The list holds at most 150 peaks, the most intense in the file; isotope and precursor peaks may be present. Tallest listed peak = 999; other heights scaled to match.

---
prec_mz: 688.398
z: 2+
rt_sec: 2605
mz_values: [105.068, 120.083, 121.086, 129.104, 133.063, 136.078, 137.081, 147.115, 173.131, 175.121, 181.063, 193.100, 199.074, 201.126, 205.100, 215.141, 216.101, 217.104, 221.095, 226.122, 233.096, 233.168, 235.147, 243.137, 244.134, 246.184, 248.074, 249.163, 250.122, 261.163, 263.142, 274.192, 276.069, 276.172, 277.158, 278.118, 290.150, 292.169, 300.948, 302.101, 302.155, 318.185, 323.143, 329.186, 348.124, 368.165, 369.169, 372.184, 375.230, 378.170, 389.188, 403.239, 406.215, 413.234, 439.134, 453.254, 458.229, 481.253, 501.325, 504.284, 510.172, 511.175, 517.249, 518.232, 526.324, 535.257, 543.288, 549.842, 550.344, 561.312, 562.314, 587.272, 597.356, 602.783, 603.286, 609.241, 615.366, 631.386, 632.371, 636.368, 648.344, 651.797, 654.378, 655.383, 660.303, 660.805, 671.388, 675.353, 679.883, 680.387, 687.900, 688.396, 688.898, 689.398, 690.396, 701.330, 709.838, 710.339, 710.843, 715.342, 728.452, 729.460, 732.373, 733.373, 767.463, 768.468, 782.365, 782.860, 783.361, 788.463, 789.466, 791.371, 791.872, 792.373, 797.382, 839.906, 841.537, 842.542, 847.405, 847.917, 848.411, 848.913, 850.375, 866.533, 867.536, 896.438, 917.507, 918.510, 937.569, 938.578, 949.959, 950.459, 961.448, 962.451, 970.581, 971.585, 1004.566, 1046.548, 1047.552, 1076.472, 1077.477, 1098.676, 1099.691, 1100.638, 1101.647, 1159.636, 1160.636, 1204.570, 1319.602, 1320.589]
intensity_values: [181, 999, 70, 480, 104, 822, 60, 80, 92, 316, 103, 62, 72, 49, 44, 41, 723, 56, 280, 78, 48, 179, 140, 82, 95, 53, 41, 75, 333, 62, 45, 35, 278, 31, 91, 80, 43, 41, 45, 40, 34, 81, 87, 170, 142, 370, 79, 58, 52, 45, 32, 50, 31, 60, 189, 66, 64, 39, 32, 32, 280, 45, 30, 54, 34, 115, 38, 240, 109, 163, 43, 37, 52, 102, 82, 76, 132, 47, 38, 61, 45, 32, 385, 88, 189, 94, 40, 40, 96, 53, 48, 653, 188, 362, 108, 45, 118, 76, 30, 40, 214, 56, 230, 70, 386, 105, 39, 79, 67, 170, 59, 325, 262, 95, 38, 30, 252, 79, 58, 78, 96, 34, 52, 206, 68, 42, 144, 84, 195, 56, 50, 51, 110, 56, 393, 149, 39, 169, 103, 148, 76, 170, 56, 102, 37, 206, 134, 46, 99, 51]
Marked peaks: y1 at 175.12, y2 at 274.19, y4 at 501.33, y5 at 615.37, y6 at 728.45, y7 at 841.54, y8 at 970.58, y9 at 1098.68, y9(2+) at 549.84, b2 at 278.12, b3 at 406.22, b4 at 535.26, b5 at 648.34, b3-17 at 389.19, b4-18 at 517.25, b4-17 at 518.23, b9-17(2+) at 543.29, a2 at 250.12, parent-17(2+) at 679.88, parent(2+) at 688.40, imm Y at 136.08, imm Y 13C at 137.08, y9(2+) 13C at 550.34, parent-17(2+) 13C at 680.39, parent(2+) 13C at 688.90, y6 13C at 729.46, y7 13C at 842.54, y8 13C at 971.59
Shortlist:
  NYKEILNQVVR, 99%
PTMs: none; Molecular formula: C61H102N18O18; Theoretical neutral mass: 1374.7619 Da; Bond coverage: 8 of 10; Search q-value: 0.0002; Protein match: Uncharacterized methyltransferase CKN69_02735 (CKN69_02735, A0A2R8A493); Protein's organism: Carnobacterium divergens; Measured neutral mass: 1374.781 Da; Residues the ladder does not order: N1-Y2, Q8-V9
Probably mixed in: YGFIYVDKDNDGNGTLDR, 3+, precursor 688.00. Ions: b2 at 221.10, y2 at 290.15, b3 at 368.17, b4 at 481.25, y4 at 504.28, y6 at 675.35, y7 at 732.37, y8 at 847.41, y9 at 961.45, y10 at 1076.47, y11 at 1204.57, y12 at 1319.60

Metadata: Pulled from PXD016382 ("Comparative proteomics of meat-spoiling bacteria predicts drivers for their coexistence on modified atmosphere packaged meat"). Experimental condition: material: bacterial cells; medium: meat simulation medium; time: exponential growth phase. Digest: trypsin. Fragmentation: HCD; instrument: Q Exactive HF-X.